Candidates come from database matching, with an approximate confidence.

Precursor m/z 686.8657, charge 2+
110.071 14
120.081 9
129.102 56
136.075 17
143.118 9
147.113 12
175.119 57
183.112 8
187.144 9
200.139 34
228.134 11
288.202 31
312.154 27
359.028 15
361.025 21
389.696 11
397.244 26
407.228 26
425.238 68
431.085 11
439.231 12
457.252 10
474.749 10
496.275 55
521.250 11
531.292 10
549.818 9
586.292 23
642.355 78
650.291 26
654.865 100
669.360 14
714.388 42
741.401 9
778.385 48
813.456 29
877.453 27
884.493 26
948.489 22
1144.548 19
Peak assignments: 175.119 [y1], 183.112 [a2], 312.154 [b3], 389.696 [y6^2], 397.244 [a4], 407.228 [b4-H2O], 425.238 [b4], 439.231 [y7^2], 457.252 [y4-CH4SO], 474.749 [y8^2], 496.275 [b5], 521.250 [y4], 531.292 [y9^2], 586.292 [y5-CH4SO], 650.291 [y5], 654.865 [precursor-CH4SO^2], 714.388 [y6-CH4SO], 778.385 [y6], 813.456 [y7-CH4SO], 877.453 [y7], 884.493 [y8-CH4SO], 948.489 [y8]
Best candidate: [Gln->pyro-Glu]-QVTLAVKEQM[Oxidation]AR
P(correct): 99%
Also possible: n/a
PTMs: cyclisation to pyroglutamate on the N-terminus and oxidation on M10
Calculated mass: 1371.7180 Da
Share of listed intensity explained: 64%
Precursor neutral mass: 1371.717 Da

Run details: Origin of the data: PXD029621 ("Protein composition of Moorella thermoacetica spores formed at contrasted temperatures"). Organism of origin: Moorella thermoacetica ATCC 39073. Spores lysed by bead beating, proteins given a short SDS-PAGE migration and in-gel trypsin digestion; nanoLC C18 75-min gradient on a Q Exactive Plus, data-dependent HCD, label-free spectral counting. Sample details: strain: ATCC 39073; material: spores; treatment: sporulation at 55 °C; medium: meat liver agar; extract: total spore protein extract. The proteins underwent trypsin digestion. Recorded with HCD fragmentation (instrument: Exactive Plus).